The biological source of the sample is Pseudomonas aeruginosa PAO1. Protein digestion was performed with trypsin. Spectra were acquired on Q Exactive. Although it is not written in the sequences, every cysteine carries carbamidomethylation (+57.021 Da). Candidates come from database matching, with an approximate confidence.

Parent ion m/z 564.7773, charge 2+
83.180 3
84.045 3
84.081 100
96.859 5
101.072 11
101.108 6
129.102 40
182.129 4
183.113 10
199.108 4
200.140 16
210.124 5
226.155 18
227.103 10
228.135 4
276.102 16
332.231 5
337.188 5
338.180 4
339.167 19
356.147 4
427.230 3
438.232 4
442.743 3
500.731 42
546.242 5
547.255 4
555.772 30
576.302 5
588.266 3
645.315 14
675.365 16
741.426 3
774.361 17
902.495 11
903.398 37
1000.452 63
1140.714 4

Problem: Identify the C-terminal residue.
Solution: That is cysteine (C).

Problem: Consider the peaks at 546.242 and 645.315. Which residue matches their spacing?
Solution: Observed 99.073, residue mass 99.068, matched to valine (V).

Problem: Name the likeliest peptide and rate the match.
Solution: KPEEVNRPC - 0.99

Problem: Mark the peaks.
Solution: {"immonium E-H2O": 84.045, "immonium K-NH3": 84.081, "a1": 101.108, "internal PE-CO": 199.108, "b2": 226.155, "internal PE": 227.103, "y2": 276.102, "b3-H2O": 337.188, "internal PEE": 356.147, "b7 2+": 427.230, "y8 2+": 500.731, "y4": 546.242, "p-H2O 2+": 555.772, "y5": 645.315, "y6": 774.361, "y7": 903.398, "y8": 1000.452}

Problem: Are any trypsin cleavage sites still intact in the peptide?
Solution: No.

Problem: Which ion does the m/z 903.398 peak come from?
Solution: The peak at m/z 903.398 is assigned to y7, which represents the last 7 residues (EEVNRPC), charge 1+.

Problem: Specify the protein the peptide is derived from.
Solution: Anthraniloyl-CoA anthraniloyltransferase (pqsD, P20582), residues 329 to 337.